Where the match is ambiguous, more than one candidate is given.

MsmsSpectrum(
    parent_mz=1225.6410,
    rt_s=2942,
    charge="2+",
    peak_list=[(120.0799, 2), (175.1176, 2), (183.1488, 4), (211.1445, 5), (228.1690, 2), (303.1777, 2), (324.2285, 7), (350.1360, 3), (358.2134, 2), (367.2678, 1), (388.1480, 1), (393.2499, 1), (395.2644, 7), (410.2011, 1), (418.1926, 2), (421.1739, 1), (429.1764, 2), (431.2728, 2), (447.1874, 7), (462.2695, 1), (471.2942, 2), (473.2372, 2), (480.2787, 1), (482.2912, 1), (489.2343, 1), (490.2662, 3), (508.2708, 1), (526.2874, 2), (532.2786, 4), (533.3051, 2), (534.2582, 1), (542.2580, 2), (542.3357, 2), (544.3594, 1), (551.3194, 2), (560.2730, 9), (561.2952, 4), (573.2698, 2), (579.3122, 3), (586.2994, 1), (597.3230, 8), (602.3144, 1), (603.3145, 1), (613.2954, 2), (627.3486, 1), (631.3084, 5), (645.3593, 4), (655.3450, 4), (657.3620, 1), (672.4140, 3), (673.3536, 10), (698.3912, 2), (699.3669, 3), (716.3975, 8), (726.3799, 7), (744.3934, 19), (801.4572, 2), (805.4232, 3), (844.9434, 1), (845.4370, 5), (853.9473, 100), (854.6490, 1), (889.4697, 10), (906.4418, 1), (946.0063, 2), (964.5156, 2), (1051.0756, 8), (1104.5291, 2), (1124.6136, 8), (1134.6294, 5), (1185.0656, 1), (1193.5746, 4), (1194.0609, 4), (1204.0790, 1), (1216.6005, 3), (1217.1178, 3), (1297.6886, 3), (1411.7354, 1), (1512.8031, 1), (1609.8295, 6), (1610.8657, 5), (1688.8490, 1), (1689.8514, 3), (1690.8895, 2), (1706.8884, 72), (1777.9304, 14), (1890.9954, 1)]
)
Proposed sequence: SDFPLLAPPTNYGLYEQLKQR (prob. 99%)
PTMs: none
Calculated monoisotopic mass: 2449.2642 Da
Error: +1.3 ppm
Intensity explained: 82%
Bonds covered: 18 of 20
Precursor neutral mass: 2449.267 Da
Peak identities:
- y(14)²⁺, 853.9473
- y(14), 1706.8884
- b(7), 744.3934
- y(15), 1777.9304
- b(6), 673.3536
- y(15)²⁺, 889.4697
- b(5), 560.2730
- a(7), 716.3975
- y(18)²⁺, 1051.0756
- y(19)²⁺, 1124.6136
- PLL internal, 324.2285
- b(4), 447.1874
- b(7)-H2O, 726.3799
- PLLA internal, 395.2644
- y(13), 1609.8295
- y(9), 1134.6294
- y(14)-NH3²⁺, 845.4370
- PL internal, 211.1445
- a(6), 645.3593
- PL-CO internal, 183.1488
- b(6)-H2O, 655.3450
- a(5), 532.2786
- p-NH3²⁺, 1217.1178
- b(3), 350.1360
- y(14)-NH3, 1689.8514
- y(5), 672.4140
- y(10), 1297.6886
- y(13)²⁺, 805.4232
- y(1), 175.1176
- y(16)²⁺, 946.0063
- FPLL internal, 471.2942
- y(3), 431.2728
- y(2), 303.1777
- y(7), 964.5156
- DFPL internal, 473.2372
- b(5)-H2O, 542.2580
- imm(F), 120.0799
- b(4)-H2O, 429.1764
- y(6), 801.4572
- FPL internal, 358.2134
- PPTNY internal, 573.2698
- LYEQ internal, 534.2582
- y(14)-H2O²⁺, 844.9434
- PPTN internal, 410.2011
- YEQ internal, 421.1739
- y(11), 1411.7354
- y(4), 544.3594
- y(12), 1512.8031
- y(16), 1890.9954

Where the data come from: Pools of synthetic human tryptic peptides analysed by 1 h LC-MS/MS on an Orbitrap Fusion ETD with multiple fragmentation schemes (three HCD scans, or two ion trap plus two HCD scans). Sample details: run type: standard. The technique used to fragment the peptides was HCD. The sample consists of synthetic peptides.